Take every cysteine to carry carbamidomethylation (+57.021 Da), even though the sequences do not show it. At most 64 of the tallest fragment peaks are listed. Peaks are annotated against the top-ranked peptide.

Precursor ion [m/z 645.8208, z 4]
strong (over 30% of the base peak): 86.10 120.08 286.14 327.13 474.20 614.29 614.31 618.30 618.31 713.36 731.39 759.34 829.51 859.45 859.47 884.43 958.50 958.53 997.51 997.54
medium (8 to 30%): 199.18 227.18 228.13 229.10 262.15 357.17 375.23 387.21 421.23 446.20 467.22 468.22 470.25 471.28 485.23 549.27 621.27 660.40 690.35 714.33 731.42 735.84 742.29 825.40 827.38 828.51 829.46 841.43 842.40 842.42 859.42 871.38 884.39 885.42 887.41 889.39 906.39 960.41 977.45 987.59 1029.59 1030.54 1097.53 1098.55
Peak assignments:
467.22	y3
614.29	y4
713.36	y5
884.43	y7
997.51	y8
227.18	b2
1097.53	b9
549.27	b9(2+)
735.84	b12(2+)
199.18	a2
387.21	internal-CLL
86.10	immonium L/I
120.08	immonium F
Potential peptides: {"LINYHQEQAVNCLLGNVFYER": 0.90}
PTMs: only the fixed ones
Formula: C115H174N32O34S
Theoretical neutral mass: 2579.2591 Da
Intensity explained: 28%
Cleavages seen: 8 of 20
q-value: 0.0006
Protein match: Glycogen debranching enzyme (AGL, P35573)
Taxon: Homo sapiens

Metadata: The specimen is from Homo sapiens. Tryptic peptides from 4 µg cell lysate, injected onto 2 m monolithic silica C18 capillary column (100 µm i.d.), 8 h gradient at 500 nL/min, TripleTOF 5600. Conditions of this sample: material: induced pluripotent stem cells; strain: 32R1-P32. Digested with trypsin. Which instrument? TripleTOF 5600.